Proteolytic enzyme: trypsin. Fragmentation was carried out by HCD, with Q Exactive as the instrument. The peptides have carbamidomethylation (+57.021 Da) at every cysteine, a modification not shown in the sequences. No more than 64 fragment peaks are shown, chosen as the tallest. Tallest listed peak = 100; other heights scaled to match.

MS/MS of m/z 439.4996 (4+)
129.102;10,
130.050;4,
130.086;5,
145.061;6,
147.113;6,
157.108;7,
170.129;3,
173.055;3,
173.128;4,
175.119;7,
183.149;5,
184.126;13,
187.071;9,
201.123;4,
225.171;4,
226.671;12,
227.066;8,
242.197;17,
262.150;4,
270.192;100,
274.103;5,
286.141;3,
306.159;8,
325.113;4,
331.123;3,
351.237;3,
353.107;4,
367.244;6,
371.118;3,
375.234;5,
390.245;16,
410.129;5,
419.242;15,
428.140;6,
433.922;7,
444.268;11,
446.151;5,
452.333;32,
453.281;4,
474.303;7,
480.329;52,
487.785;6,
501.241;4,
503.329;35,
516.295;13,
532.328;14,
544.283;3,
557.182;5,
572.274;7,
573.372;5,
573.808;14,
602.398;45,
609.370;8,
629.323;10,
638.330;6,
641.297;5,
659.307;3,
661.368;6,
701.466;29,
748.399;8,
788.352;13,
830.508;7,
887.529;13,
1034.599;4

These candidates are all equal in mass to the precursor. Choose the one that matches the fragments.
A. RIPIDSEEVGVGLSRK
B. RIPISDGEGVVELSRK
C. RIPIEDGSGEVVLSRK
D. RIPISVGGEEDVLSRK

RIPIEDGSGEVVLSRK, listed as C. The counts of b and y ions that match are 8 for A, 11 for B, 18 for C and 9 for D.

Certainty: very strong
Peak identities: 129.102 y1-H2O; 130.086 y1-NH3; 145.061 int. GS; 147.113 y1; 173.055 int. DG; 173.128 int. LS-CO; 175.119 b3-H2O++; 184.126 b3++; 187.071 int. GE; 201.123 int. LS; 242.197 a2; 270.192 b2; 274.103 int. SGE; 286.141 int. GEV; 331.123 int. GSGE; 351.237 y6++; 367.244 b3; 390.245 y3; 444.268 y8++; 452.333 a4; 480.329 b4; 487.785 y9++; 503.329 y4; 516.295 y10++; 573.808 y11++; 602.398 y5; 609.370 b5; 629.323 y12-H2O++; 638.330 y12++; 701.466 y6; 830.508 y7; 887.529 y8